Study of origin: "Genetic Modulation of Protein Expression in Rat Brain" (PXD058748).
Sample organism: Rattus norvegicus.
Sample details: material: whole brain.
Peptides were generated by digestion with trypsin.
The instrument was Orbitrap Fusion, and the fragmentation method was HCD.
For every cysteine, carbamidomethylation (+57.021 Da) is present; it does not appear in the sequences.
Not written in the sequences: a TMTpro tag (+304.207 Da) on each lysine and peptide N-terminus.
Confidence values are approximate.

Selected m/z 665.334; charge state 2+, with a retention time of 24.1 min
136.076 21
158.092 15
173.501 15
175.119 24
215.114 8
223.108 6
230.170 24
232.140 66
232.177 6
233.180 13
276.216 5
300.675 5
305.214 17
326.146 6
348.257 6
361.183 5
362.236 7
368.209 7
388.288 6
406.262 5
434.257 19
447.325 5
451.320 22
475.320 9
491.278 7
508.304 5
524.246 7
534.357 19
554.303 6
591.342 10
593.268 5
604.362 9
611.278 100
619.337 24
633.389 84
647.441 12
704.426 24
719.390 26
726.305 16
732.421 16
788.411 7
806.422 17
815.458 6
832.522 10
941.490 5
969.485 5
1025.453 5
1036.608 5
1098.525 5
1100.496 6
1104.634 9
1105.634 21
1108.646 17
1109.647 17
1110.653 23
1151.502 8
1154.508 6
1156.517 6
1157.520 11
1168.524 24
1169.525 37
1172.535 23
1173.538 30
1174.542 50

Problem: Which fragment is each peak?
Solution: 175.119 (y1 +R), 232.140 (y2 +G), 361.183 (y3 +E), 524.246 (y4 +Y), 611.278 (y5 +S), 726.305 (y6 +D), 362.236 (b1 +G), 475.320 (b2 +L), 604.362 (b3 +E), 719.390 (b4 +D), 806.422 (b5 +S), 969.485 (b6 +Y), 1098.525 (b7 +E), 158.092 (y1-NH3), 215.114 (y2-NH3), 593.268 (y5-H2O), 788.411 (b5-H2O), 447.325 (a2), 941.490 (a6), 136.076 (imm. Y), 305.214 (intact tag)

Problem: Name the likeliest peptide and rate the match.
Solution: GLEDSYEGR, near certain

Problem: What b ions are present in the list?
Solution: b1, b2, b3, b4, b5, b6 and b7.

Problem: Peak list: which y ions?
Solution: y1, y2, y3, y4, y5 and y6.

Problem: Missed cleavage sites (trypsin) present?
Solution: The peptide contains none.